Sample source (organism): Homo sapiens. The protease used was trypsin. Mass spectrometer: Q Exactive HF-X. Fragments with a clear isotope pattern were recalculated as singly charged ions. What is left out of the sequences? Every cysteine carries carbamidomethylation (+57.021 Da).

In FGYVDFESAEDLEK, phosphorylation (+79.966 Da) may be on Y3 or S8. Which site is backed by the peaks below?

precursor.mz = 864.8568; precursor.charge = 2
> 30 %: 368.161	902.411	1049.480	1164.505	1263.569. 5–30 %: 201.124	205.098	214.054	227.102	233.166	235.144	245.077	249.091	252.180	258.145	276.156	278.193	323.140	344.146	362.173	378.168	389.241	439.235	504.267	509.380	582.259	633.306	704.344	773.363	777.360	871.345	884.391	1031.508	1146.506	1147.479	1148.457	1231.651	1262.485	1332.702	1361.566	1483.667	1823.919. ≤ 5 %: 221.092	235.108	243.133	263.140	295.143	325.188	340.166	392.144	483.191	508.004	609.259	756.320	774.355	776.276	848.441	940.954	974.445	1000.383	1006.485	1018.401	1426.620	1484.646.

When tested against b3 at 368.161, y7 at 871.345 and y10 at 1262.485, the placement at S8 holds and the placement at Y3 does not. S8 carries the modification: FGYVDFES(ph)AEDLEK.

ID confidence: 0.99
Annotated peaks:
205.098,b2
221.092,int. GY
235.144,int. YV-28
243.133,int. LE
245.077,int. ED
258.145,y2-18
263.140,int. YV
276.156,y2
340.166,a3
362.173,int. VDF
368.161,b3
378.168,int. YVD
389.241,y3
392.144,int. DFE
504.267,y4
582.259,b5
633.306,y5
704.344,y6
773.363,y7-98
871.345,y7
902.411,y8-98
1000.383,y8
1049.480,y9-98
1164.505,y10-98
1262.485,y10
1263.569,y11-98
1361.566,y11
1483.667,y13-98